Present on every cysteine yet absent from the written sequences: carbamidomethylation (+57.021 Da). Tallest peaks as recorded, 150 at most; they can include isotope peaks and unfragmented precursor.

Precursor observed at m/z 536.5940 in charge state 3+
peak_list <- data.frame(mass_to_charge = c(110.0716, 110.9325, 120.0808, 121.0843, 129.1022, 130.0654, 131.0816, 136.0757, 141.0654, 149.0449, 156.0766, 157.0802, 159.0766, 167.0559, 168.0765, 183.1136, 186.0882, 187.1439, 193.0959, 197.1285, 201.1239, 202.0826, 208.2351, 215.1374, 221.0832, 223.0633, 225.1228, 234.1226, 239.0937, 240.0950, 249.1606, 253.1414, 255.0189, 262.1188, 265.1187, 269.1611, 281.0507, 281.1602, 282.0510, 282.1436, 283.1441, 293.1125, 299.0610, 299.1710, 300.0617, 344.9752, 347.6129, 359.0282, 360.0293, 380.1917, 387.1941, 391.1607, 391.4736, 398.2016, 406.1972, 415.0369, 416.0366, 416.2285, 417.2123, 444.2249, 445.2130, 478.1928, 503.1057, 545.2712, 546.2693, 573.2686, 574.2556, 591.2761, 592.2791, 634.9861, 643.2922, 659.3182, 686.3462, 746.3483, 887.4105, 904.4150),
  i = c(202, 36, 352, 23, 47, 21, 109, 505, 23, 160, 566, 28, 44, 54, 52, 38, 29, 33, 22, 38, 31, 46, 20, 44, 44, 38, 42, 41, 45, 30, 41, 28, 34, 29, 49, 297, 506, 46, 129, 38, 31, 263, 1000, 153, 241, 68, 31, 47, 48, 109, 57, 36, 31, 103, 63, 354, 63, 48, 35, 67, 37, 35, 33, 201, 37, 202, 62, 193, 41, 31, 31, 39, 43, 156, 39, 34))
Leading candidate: QGLYELSASNFELH (prob. 99%)
Modified residues: none; Formula: C72H106N18O24; Precursor error: -1.6 ppm; Bonds covered: 10 of 13; Taxon: Homo sapiens
Explained peaks:
- 110.07: immonium H
- 120.08: immonium F
- 121.08: immonium F iso1
- 131.08: int. SA-CO
- 136.08: immonium Y
- 141.07: int. SA-H2O
- 156.08: y1
- 157.08: y1 iso1
- 159.08: int. SA
- 168.08: b2-H2O
- 183.11: int. LS-H2O
- 186.09: b2
- 201.12: int. LS
- 202.08: int. SN
- 234.12: int. NF-CO
- 262.12: int. NF
- 265.12: int. YE-CO
- 269.16: y2
- 281.16: b3-H2O
- 282.14: b3-NH3
- 293.11: int. YE
- 299.17: b3
- 380.19: y3-H2O
- 391.16: int. NFE
- 398.20: y3
- 406.20: int. LYE
- 444.22: b4-H2O
- 445.21: b4-NH3
- 478.19: int. SNFE
- 545.27: y4
- 546.27: y4 iso1
- 573.27: b5-H2O
- 574.26: b5-NH3
- 591.28: b5
- 592.28: b5 iso1
- 659.32: y5
- 686.35: b6-H2O
- 746.35: y6
- 904.42: y8

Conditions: The biological material was derived from Homo sapiens. Peptide fragmentation: HCD.